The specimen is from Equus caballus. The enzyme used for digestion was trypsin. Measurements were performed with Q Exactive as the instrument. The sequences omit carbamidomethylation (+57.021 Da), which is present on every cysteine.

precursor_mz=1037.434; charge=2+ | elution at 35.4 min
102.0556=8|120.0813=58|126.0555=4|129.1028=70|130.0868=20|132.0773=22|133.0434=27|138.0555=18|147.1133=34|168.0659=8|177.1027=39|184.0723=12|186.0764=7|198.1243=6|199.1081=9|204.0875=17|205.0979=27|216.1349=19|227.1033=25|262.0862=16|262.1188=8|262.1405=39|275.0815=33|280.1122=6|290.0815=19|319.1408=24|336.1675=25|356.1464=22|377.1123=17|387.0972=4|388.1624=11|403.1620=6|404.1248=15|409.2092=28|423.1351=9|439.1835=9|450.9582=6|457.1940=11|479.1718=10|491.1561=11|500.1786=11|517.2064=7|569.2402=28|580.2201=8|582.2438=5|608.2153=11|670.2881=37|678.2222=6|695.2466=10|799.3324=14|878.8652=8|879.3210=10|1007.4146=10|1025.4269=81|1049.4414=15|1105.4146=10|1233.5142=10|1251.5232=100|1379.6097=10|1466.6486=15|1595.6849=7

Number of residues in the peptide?
Residue count: 17.

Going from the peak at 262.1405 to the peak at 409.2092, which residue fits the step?
They sit 147.0687 apart, and that matches phenylalanine (F) (residue mass 147.0684).

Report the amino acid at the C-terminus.
Lysine (K).

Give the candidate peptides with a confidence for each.
GFNCESKPEPEETCFDK
Certainty: very strong, 99%

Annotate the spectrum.
- 147.1133: y1 +K
- 262.1405: y2 +D
- 409.2092: y3 +F
- 569.2402: y4 +C
- 670.2881: y5 +T
- 799.3324: y6 +E
- 1025.4269: y8 +PE
- 1251.5232: y10 +PE
- 1379.6097: y11 +K
- 1466.6486: y12 +S
- 1595.6849: y13 +E
- 205.0979: b2 +GF
- 319.1408: b3 +N
- 479.1718: b4 +C
- 608.2153: b5 +E
- 695.2466: b6 +S
- 1049.4414: b9 +KPE
- 129.1028: y1-H2O
- 130.0868: y1-NH3
- 1007.4146: y8-H2O
- 1233.5142: y10-H2O
- 678.2222: b6-NH3
- 177.1027: a2
- 580.2201: a5
- 198.1243: int(SK-H2O)
- 199.1081: int(PE-CO)
- 216.1349: int(SK)
- 227.1033: int(PE)
- 262.0862: int(TC)
- 262.1188: int(FN)
- 275.0815: int(NC)
- 290.0815: int(CE)
- 356.1464: int(EPE)
- 377.1123: int(CES)
- 404.1248: int(NCE)
- 423.1351: int(CFD)
- 457.1940: int(PEET)
- 491.1561: int(NCES)
- 582.2438: int(PEPEE)
- 102.0556: E immonium
- 120.0813: F immonium
- 133.0434: C(cam) immonium